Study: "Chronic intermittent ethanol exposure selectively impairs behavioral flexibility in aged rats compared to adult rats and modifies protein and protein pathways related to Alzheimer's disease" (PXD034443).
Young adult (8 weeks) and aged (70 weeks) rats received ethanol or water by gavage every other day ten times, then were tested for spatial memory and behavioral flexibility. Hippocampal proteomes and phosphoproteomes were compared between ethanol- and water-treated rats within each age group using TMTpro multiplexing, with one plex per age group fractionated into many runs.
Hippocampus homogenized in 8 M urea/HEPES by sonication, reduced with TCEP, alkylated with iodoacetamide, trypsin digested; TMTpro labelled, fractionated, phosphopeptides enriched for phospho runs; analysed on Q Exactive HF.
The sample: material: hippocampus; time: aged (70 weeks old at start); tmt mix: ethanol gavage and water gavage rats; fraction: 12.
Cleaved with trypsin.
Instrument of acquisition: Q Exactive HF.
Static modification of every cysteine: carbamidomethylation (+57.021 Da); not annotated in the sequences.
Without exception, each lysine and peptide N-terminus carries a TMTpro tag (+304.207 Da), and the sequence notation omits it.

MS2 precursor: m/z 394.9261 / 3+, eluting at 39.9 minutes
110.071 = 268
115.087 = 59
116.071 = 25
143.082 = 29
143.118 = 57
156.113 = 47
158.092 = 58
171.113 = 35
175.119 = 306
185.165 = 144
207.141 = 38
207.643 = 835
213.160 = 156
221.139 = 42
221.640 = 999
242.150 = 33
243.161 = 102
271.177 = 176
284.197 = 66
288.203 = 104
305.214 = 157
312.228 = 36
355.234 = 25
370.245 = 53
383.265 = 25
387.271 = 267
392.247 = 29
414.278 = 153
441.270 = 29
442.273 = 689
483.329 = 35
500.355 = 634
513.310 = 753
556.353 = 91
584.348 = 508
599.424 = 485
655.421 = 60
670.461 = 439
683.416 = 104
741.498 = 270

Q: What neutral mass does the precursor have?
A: By the relation M = (m/z − 1.00728) × 3, M is 1181.756 Da.

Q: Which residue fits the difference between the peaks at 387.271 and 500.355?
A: The gap comes to 113.084. The residue that fits is leucine or isoleucine (L/I), residue mass 113.084.

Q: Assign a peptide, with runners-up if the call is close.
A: HAAVLVLR
Chance of being right: 0.99
Could also be: none found

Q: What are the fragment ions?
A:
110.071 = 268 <imm H>
115.087 = 59 <internal-AA-CO>
116.071 = 25 <?>
143.082 = 29 <internal-AA>
143.118 = 57 <internal-AV-CO>
156.113 = 47 <?>
158.092 = 58 <y1-NH3>
171.113 = 35 <internal-AV>
175.119 = 306 <y1>
185.165 = 144 <internal-VL-CO>
207.141 = 38 <?>
207.643 = 835 <?>
213.160 = 156 <internal-VL>
221.139 = 42 <?>
221.640 = 999 <b1++>
242.150 = 33 <internal-AAV>
243.161 = 102 <?>
271.177 = 176 <y2-NH3>
284.197 = 66 <internal-AVL>
288.203 = 104 <y2>
305.214 = 157 <tag ion>
312.228 = 36 <internal-VLV>
355.234 = 25 <internal-AAVL>
370.245 = 53 <y3-NH3>
383.265 = 25 <internal-AVLV>
387.271 = 267 <y3>
392.247 = 29 <?>
414.278 = 153 <a1>
441.270 = 29 <?>
442.273 = 689 <b1>
483.329 = 35 <y4-NH3>
500.355 = 634 <y4>
513.310 = 753 <b2>
556.353 = 91 <a3>
584.348 = 508 <b3>
599.424 = 485 <y5>
655.421 = 60 <a4>
670.461 = 439 <y6>
683.416 = 104 <b4>
741.498 = 270 <y7>